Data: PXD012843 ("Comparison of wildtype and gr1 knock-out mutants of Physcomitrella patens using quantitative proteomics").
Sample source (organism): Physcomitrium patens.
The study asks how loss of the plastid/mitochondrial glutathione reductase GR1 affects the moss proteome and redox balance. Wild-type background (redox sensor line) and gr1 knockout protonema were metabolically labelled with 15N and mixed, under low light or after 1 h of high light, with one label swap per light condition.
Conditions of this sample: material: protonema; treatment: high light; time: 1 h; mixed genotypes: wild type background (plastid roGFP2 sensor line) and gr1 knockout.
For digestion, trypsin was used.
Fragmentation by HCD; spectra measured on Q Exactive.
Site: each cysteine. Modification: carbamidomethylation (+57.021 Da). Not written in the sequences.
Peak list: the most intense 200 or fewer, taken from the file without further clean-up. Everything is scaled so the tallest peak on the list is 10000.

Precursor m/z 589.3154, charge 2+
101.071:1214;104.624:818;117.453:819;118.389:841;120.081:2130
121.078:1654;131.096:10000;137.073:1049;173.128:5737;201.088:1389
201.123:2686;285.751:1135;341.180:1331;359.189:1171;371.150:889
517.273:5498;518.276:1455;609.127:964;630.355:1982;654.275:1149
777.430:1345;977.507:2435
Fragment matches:
120.081 immonium F
173.128 a2+
201.088 internal EA
201.123 b2+
517.273 y5+
518.276 y5+ isotope
630.355 y6+
777.430 y7+
977.507 y9+
Ranked matches:
- TVEAFIPSTGR, 90%
Formula: C52H84N14O17; Intensity explained: 52%; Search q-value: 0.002; Protein match: proline--tRNA ligase (LOC112279202, A0A2K1L033); Residues: 285-295; Protein's organism: Physcomitrium patens